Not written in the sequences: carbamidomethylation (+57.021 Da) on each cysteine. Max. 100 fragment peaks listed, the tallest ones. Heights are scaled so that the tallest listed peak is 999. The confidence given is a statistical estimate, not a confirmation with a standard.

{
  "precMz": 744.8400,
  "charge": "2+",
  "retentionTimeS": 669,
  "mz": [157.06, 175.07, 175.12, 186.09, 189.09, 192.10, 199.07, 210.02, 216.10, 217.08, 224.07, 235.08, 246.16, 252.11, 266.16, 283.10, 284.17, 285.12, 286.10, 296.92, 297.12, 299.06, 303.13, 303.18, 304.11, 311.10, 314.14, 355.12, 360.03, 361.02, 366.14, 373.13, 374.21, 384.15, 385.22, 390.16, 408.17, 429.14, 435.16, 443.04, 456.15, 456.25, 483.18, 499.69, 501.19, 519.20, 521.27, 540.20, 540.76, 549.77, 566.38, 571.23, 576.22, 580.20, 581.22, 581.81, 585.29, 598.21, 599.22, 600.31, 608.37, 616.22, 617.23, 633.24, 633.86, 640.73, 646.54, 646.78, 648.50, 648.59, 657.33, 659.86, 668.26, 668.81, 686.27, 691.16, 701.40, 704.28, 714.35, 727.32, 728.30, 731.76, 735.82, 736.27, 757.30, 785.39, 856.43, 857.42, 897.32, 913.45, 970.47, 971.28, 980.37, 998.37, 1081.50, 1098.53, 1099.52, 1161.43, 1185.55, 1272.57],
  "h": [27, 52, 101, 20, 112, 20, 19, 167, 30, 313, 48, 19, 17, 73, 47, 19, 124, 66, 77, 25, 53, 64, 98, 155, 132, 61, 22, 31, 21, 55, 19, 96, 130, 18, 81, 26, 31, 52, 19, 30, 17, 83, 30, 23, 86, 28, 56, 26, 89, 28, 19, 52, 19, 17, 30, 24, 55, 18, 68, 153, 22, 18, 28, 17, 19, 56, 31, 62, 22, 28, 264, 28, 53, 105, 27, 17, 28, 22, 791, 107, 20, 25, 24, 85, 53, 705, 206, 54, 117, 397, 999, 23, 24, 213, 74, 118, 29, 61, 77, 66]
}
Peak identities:
ion	m/z
y1	175.12
y2	246.16
y3	303.18
y4	374.21
y6	600.31
y7	657.33
y8	714.35
y9	785.39
y10	856.43
y11	913.45
y12	970.47
y13	1098.53
y13++	549.77
y14	1185.55
y15	1272.57
b2	217.08
b3	304.11
b5	519.20
b6	576.22
b7	633.24
b8	704.28
y13-NH3	1081.50
y13-H2O++	540.76
b2-H2O	199.07
b3-H2O	286.10
b4-H2O	373.13
b5-H2O	501.19
b7-NH3	616.22
b8-H2O	686.27
b9-H2O	757.30
a2	189.09
p-H2O++	735.82
internal-SS-H2O	157.06
internal-SS	175.07
internal-QG	186.09
internal-SQ	216.10
internal-SSQ-H2O	285.12
internal-SSQ	303.13
internal-QGGA	314.14
Top candidate: SESSQGGAAGGPEAGAR, confident, 99%
Theoretical neutral mass: 1487.6601 Da
Precursor mass error: +3.6 ppm
Intensity explained: 67%
Bond coverage: 14 of 16
From protein: Mitogen-activated protein kinase kinase kinase 15 (MAP3K15, Q6ZN16)
Protein positions: 68-84
Neutral mass: 1487.665 Da
Order not fixed by the main ion series: S1-E2, P12-E13

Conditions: Sample organism: Homo sapiens. Experimental condition: method: parallel reaction monitoring; tag: FLAG. The protein sample was treated with trypsin for digestion. Fragmentation by HCD.